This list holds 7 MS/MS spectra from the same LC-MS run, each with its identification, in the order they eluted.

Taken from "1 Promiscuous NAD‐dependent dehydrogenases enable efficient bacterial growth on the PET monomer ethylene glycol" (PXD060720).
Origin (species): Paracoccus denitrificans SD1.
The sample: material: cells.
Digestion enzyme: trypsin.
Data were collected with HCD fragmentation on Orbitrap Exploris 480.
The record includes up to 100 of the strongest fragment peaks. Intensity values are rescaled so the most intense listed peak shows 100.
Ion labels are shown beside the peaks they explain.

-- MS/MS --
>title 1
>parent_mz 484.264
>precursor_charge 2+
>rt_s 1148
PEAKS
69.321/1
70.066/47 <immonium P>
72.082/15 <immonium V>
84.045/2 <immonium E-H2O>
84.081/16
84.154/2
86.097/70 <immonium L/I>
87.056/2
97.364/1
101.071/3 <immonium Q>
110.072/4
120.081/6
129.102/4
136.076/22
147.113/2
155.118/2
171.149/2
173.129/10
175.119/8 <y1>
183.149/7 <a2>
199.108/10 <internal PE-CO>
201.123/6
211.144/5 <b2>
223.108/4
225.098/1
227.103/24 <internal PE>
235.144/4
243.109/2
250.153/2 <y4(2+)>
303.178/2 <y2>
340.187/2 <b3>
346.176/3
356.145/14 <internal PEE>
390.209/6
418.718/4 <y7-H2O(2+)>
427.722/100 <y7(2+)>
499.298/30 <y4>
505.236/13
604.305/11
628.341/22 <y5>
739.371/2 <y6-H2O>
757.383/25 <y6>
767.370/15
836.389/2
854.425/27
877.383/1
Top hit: IPEEPVQR (99%)
Modified residues: none | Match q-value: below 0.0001 | Source protein: Import inner membrane translocase, subunit Tim44 (Pden_2786, A1B5S6) | Residues: 37-44 | Taxon: Paracoccus denitrificans

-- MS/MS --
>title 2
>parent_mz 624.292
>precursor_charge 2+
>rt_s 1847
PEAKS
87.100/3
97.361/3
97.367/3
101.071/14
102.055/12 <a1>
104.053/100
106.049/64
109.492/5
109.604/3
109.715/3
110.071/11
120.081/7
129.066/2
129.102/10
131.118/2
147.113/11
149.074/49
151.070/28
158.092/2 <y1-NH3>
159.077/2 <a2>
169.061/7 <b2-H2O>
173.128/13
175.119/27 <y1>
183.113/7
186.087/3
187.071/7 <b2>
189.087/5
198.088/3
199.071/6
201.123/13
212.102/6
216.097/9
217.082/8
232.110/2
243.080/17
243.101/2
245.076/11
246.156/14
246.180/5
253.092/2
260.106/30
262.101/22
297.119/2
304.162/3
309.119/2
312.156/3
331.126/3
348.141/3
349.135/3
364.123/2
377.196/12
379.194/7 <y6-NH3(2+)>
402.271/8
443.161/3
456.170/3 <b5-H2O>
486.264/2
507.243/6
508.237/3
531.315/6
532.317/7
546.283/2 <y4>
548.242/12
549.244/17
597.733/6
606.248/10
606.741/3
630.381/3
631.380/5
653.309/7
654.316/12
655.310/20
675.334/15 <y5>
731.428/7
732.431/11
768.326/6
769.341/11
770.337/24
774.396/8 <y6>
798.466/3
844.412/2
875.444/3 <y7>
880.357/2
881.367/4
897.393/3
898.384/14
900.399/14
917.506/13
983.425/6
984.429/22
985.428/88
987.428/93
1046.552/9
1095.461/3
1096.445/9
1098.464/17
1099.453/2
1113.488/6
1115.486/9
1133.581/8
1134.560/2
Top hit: EGADTVEEEIR (90%)
Modified residues: none | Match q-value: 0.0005 | Source protein: Peptidoglycan-binding domain 1 protein (Pden_1240, A1B1F1) | Residues: 104-114 | Taxon: Paracoccus denitrificans

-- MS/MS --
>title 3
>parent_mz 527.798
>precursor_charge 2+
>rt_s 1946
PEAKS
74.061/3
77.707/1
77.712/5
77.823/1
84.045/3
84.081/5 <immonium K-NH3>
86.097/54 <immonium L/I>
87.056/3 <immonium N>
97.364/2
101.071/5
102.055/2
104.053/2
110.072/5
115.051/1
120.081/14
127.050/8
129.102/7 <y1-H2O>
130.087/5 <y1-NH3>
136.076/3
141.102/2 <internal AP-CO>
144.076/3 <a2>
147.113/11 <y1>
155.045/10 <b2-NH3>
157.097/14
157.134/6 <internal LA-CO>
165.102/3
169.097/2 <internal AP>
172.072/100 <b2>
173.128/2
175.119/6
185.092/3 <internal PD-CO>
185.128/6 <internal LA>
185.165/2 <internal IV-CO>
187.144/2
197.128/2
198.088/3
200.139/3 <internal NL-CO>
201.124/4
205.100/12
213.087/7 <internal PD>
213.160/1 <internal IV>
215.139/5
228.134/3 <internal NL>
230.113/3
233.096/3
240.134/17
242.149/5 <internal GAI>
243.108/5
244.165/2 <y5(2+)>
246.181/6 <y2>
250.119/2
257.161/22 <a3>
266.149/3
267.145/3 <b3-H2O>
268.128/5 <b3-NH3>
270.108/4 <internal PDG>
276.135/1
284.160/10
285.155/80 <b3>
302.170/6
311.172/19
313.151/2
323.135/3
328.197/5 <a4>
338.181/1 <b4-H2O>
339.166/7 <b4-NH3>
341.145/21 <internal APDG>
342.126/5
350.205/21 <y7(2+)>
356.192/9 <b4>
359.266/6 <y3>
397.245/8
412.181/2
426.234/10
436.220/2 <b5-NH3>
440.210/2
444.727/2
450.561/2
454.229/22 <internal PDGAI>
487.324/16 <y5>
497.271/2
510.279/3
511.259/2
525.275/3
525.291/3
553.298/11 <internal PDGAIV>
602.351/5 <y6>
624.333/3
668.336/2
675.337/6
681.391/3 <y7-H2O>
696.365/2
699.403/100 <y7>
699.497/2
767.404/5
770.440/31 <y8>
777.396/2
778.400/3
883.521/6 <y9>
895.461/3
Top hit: GNLAPDGAIVK (99%)
Modified residues: none | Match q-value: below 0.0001 | Source protein: Dihydroxy-acid dehydratase (ilvD, A1B3I2) | Residues: 389-399 | Taxon: Paracoccus denitrificans

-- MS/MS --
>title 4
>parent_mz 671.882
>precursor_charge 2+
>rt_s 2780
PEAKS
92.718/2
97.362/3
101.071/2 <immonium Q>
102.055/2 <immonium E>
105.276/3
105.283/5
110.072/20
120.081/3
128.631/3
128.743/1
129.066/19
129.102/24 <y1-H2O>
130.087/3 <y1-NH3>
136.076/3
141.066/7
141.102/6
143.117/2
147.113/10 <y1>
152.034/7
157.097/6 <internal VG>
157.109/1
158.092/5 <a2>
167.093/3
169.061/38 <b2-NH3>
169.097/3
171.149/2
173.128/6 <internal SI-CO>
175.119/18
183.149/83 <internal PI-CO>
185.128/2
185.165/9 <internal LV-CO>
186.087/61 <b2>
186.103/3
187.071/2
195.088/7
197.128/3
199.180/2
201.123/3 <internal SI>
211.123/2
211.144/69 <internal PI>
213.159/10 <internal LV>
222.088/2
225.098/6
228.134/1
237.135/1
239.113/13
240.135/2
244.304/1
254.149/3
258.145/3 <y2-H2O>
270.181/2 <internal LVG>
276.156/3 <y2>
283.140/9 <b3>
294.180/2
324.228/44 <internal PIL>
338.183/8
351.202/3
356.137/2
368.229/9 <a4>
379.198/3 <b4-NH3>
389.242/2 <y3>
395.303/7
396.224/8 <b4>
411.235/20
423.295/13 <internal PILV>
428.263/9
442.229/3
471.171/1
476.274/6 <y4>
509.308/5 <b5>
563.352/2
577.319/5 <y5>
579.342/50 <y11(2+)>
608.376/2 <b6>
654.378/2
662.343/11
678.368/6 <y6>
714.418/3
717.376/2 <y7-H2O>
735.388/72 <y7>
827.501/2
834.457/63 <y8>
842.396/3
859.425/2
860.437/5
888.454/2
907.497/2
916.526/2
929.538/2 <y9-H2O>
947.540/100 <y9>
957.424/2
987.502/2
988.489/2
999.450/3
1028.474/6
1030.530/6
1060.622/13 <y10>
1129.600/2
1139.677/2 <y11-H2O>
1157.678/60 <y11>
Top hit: GQPILVGTTSIEK (99%)
Modified residues: none | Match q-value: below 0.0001 | Source protein: Protein translocase subunit SecA (secA, A1B592) | Residues: 439-451 | Taxon: Paracoccus denitrificans

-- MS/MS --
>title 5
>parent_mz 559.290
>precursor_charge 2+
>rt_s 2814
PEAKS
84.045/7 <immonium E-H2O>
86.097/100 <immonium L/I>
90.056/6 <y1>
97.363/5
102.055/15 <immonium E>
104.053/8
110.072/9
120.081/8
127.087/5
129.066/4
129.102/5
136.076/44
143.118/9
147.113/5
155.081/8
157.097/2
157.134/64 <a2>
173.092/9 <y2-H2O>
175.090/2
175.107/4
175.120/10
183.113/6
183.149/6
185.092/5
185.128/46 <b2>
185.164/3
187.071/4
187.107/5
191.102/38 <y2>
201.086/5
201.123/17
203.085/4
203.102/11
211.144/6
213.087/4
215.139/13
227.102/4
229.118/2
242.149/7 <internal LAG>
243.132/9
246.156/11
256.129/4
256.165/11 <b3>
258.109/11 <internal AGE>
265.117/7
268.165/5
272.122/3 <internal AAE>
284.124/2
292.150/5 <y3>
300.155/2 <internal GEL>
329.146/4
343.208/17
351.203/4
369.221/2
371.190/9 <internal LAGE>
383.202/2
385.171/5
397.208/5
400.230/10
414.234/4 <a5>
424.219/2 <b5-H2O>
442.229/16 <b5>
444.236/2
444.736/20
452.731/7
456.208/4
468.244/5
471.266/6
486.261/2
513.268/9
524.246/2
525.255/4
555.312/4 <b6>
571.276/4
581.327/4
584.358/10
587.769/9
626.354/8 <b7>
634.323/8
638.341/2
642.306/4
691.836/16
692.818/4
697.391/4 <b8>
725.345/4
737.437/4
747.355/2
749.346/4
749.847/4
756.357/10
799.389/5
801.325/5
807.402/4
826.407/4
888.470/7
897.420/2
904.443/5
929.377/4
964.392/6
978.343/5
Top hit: ALAGELAAETTA (99%)
Modified residues: none | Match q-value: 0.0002 | Source protein: Lysine--tRNA ligase (lysS, A1B1N2) | Residues: 519-530 | Taxon: Paracoccus denitrificans

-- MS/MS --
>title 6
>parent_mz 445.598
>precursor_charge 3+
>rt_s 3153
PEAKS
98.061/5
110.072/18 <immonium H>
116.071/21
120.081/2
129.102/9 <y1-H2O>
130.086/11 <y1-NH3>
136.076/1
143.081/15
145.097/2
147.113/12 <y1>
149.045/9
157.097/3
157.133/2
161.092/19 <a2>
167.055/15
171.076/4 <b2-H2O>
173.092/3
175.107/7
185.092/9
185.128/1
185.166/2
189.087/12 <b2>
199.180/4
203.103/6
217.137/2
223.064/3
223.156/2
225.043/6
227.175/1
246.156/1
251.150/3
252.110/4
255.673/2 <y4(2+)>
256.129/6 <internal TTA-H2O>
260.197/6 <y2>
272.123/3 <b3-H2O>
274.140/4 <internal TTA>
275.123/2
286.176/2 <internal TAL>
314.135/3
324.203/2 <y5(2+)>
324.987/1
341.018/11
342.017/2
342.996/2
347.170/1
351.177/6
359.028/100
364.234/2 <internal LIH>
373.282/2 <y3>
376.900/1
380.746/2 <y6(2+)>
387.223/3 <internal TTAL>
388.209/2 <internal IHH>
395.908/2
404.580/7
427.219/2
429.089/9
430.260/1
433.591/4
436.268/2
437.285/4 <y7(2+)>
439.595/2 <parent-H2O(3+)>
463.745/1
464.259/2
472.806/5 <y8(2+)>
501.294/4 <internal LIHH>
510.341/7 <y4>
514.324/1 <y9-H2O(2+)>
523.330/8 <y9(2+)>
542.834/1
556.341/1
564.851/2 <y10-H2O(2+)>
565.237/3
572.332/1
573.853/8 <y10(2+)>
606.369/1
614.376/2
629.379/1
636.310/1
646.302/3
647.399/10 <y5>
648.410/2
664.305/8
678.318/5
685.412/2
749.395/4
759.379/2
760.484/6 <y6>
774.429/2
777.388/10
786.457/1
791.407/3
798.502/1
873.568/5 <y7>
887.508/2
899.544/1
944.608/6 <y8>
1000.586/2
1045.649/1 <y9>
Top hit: STTTALIHHILK (99%)
Modified residues: none | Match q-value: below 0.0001 | Source protein: UDP-N-acetylmuramoylalanine--D-glutamate ligase (murD, A1AZK7) | Residues: 132-143 | Taxon: Paracoccus denitrificans

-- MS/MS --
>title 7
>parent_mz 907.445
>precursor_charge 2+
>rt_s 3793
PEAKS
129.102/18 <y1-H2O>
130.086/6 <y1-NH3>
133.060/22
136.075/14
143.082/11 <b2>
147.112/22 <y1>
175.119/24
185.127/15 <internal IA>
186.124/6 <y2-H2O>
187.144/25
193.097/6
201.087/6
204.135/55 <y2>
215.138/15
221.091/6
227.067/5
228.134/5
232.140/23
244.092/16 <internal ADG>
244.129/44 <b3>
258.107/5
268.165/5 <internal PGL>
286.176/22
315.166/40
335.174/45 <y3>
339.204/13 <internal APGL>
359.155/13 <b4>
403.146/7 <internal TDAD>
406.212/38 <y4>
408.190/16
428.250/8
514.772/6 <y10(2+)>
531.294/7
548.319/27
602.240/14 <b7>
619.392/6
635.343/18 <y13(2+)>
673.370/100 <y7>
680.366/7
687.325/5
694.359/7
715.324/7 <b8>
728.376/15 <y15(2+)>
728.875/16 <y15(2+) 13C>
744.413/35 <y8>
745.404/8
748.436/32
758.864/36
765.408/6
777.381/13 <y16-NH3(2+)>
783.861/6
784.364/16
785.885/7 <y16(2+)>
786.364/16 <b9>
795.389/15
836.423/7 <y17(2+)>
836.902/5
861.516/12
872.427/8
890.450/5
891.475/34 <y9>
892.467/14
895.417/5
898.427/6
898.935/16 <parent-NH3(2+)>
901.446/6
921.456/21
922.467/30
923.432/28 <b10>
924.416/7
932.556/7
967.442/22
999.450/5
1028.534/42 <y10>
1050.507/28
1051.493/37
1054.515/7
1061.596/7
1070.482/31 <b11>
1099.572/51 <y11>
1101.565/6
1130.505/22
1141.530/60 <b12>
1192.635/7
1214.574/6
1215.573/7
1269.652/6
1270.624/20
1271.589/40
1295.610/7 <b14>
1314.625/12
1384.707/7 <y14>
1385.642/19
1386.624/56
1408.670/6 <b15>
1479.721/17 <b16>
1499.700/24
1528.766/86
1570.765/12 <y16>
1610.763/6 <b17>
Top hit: AATDADGIAHFAPGLAMGK (99%)
Modified residues: none | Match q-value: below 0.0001 | Source protein: Alpha-2-macroglobulin domain protein (Pden_2364, A1B4L0) | Residues: 540-558 | Taxon: Paracoccus denitrificans